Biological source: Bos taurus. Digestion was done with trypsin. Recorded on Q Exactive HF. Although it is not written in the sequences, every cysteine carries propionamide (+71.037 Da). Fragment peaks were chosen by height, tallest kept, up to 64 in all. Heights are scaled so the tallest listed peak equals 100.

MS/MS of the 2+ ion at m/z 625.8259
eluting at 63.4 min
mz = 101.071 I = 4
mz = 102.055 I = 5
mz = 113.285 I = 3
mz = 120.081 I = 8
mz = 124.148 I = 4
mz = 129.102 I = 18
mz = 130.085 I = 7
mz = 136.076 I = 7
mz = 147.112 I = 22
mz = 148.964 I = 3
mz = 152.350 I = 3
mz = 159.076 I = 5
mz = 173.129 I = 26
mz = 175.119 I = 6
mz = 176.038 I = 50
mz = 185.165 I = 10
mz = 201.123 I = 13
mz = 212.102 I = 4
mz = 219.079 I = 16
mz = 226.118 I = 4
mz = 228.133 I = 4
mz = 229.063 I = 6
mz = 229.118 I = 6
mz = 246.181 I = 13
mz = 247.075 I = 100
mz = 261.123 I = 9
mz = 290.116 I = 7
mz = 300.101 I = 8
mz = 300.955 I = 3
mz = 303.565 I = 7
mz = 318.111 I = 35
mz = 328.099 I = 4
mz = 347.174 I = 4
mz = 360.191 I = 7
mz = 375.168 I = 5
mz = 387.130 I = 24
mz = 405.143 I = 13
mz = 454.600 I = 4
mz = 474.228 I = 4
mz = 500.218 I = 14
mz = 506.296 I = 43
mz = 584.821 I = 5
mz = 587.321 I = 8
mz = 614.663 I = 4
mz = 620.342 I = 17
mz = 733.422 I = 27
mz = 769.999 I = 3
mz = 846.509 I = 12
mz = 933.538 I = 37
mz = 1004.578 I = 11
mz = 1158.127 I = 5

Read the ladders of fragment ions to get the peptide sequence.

The precursor appears at m/z 625.8259 with charge 2+; its neutral mass is 1249.637 Da.

y series, read from the C-terminus, beginning at water plus a proton (19.018):
y1 147.112: +128.094 = K
y2 246.181: +99.069 = V
y4 506.296: +260.115 = a gap that could be L/I + M(+15.99), or P + Y
y5 620.342: +114.046 = N
y6 733.422: +113.080 = L/I
y7 846.509: +113.087 = L/I
y8 933.538: +87.029 = S
y9 1004.578: +71.040 = A
Spacing between the final y ion and MH+: 246.07 = a gap that could be D + M

Start at 1.007 (a proton) and follow the b series from the N-terminus:
b1 176.038: +175.031 = M(+15.99) with the terminal +27.99
b2 247.075: +71.037 = A
b3 318.111: +71.036 = A
b4 405.143: +87.032 = S

Result: (fo)-M(ox)AASLLN[260.115]VK, incomplete where a mass is shown. L stands for leucine or isoleucine, which have the same mass.

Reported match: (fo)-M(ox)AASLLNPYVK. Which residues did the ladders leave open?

The gap of 260.115 is PY, calculated 260.116.
The peptide's calculated mass is 1249.638 Da.

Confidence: 90%
Peak annotations:
y(1)-H2O+	129.102
y(1)-NH3+	130.085
imm. Y	136.076
y(1)+	147.112
int(AS)	159.076
int(SL-CO)	173.129
b(1)+	176.038
int(SL)	201.123
int(NP)	212.102
a(2)+	219.079
int(LN)	228.133
b(2)-H2O+	229.063
y(2)+	246.181
b(2)+	247.075
int(PY)	261.123
a(3)+	290.116
b(3)-H2O+	300.101
b(3)+	318.111
int(PYV)	360.191
int(NPY)	375.168
b(4)-H2O+	387.130
b(4)+	405.143
b(5)-H2O+	500.218
y(4)+	506.296
y(5)+	620.342
y(6)+	733.422
y(7)+	846.509
y(8)+	933.538
y(9)+	1004.578